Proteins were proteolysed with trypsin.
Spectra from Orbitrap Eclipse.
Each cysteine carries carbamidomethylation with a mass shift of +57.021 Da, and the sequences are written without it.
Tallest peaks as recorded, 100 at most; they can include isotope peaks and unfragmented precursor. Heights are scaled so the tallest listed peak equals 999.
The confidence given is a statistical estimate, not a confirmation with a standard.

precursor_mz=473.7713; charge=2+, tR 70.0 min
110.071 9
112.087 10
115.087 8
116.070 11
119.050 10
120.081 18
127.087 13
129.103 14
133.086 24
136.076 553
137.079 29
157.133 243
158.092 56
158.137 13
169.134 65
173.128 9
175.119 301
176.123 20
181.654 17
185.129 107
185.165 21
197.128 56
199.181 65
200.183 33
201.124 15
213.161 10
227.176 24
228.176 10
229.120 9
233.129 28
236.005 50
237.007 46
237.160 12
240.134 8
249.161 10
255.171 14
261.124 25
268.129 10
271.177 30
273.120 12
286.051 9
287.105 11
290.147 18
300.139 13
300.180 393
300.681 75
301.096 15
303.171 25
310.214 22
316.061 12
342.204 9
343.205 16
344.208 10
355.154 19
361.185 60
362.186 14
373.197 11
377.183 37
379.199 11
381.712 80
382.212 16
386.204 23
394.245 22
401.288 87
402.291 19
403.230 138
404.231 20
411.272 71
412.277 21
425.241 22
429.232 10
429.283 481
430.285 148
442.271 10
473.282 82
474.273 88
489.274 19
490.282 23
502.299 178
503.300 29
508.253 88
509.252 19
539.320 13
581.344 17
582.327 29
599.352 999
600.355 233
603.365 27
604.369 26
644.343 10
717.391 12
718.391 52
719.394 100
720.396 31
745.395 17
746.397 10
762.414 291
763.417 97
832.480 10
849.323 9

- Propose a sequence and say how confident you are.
  ALYPVLDR
Chance of being right: 0.99

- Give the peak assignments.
  112.087 = immonium R-NH3; 136.076 = immonium Y; 137.079 = immonium Y+i; 157.133 = a2; 158.092 = y1-NH3; 158.137 = a2+i; 169.134 = internal PV-CO; 175.119 = y1; 176.123 = y1+i; 185.129 = b2; 185.165 = internal VL-CO; 197.128 = internal PV; 201.124 = internal LD-CO; 213.161 = internal VL; 229.120 = internal LD; 233.129 = internal YP-CO; 261.124 = internal YP; 273.120 = y2-NH3; 290.147 = y2; 300.180 = y5(2+); 300.681 = y5(2+)+i; 310.214 = internal PVL; 373.197 = y6-NH3(2+); 381.712 = y6(2+); 382.212 = y6(2+)+i; 386.204 = y3-NH3; 403.230 = y3; 404.231 = y3+i; 425.241 = internal PVLD; 502.299 = y4; 503.300 = y4+i; 581.344 = y5-H2O; 582.327 = y5-NH3; 599.352 = y5; 600.355 = y5+i; 745.395 = y6-NH3; 746.397 = y6-NH3+i; 762.414 = y6; 763.417 = y6+i

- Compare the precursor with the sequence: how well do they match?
  m/z (calc) = 473.7715; error = -0.3 ppm.